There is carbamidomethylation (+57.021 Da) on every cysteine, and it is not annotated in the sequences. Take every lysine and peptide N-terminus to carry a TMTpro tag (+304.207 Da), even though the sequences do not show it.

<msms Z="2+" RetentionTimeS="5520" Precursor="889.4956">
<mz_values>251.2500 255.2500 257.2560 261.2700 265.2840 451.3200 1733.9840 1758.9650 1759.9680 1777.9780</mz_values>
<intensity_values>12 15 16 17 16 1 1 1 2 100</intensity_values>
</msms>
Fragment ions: 1777.98 p, 451.32 y1
Sequence: QTESTSFLEK
Certainty: about even, 60%
Neutral mass: 1776.977 Da

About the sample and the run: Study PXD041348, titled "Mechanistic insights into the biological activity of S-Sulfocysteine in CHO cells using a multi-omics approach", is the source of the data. The sample was obtained from Cricetulus griseus. Cell pellets lysed in RIPA, reduced/alkylated, on-bead trypsin digestion (KingFisher), TMTpro 16plex labeling, mixed, high-pH reversed-phase fractionation; nanoLC on Aurora C18 column with timsTOF Pro in DDA-PASEF positive mode. Conditions of this sample: run type: fraction series; strain: CHO-K1 GS; material: cells; extract: tryptic peptides, high pH reversed-phase fraction; fraction: fraction 2. Digestion: trypsin. The instrument used was timsTOF Pro.